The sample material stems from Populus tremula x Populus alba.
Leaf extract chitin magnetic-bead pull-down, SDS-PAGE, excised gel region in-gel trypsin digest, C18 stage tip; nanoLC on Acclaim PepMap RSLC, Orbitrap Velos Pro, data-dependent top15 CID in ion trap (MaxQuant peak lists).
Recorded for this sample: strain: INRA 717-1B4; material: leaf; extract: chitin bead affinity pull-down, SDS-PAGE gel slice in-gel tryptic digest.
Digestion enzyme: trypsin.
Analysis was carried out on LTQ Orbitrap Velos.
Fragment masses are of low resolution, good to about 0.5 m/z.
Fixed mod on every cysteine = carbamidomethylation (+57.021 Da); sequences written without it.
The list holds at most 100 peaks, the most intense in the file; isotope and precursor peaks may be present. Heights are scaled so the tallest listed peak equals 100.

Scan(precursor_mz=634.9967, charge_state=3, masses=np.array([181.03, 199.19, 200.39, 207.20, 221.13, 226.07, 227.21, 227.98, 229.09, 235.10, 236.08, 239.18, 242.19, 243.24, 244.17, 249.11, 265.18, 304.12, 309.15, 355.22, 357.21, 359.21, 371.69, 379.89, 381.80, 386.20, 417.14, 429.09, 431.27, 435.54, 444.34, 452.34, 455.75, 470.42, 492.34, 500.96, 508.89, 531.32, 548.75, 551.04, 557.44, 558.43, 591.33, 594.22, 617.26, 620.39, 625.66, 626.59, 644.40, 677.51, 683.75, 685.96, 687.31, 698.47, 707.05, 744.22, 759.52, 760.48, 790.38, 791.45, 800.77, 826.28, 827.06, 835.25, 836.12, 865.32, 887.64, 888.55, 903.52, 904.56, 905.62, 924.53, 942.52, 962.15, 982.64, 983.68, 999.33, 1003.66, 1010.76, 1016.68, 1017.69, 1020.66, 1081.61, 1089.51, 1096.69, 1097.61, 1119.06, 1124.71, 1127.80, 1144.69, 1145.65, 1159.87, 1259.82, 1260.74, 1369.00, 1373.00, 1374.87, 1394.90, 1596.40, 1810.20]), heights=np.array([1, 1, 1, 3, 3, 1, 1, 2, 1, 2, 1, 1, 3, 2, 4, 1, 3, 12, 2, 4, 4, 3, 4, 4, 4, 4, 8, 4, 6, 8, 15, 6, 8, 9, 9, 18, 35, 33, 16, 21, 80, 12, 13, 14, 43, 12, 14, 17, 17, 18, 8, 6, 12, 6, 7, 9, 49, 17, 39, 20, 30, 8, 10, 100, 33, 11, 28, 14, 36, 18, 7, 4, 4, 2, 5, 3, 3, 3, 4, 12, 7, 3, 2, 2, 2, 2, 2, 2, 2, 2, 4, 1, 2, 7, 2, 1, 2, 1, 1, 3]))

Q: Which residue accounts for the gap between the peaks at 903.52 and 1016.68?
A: A gap of 113.16 fits leucine or isoleucine (L/I), residue mass 113.08.

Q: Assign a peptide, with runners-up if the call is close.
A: AYPCQGILLQDINLER (0.99)

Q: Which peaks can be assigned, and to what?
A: 207.20 (a2), 235.10 (b2), 304.12 (y2 or a3), 417.14 (y3), 444.34 (y7(2+)), 452.34 (b8(2+)), 492.34 (b4), 500.96 (y8(2+)), 508.89 (b9(2+)), 531.32 (y4), 557.44 (y9(2+)), 620.39 (b5), 644.40 (y5), 687.31 (b12(2+)), 744.22 (b13(2+)), 759.52 (y6), 760.48 (y6 13C), 790.38 (b7), 791.45 (b7 13C), 800.77 (b14(2+)), 835.25 (y14(2+)), 865.32 (b15(2+)), 887.64 (y7), 888.55 (y7 13C), 903.52 (b8), 904.56 (b8 13C), 982.64 (y8-18), 983.68 (y8-18 13C), 1016.68 (b9), 1017.69 (b9 13C), 1144.69 (b10), 1259.82 (b11)

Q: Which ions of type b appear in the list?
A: b2, b4, b5, b7, b8, b9, b10, b11, b12, b13, b14 and b15.

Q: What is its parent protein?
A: Glycolipid transfer protein domain-containing protein (POPTR_016G054800v4, A0A2K1XB67, Populus trichocarpa), residues 412 to 427 (shared; other genes: 2).

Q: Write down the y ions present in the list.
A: y3, y4, y5, y6, y7, y8, y9 and y14.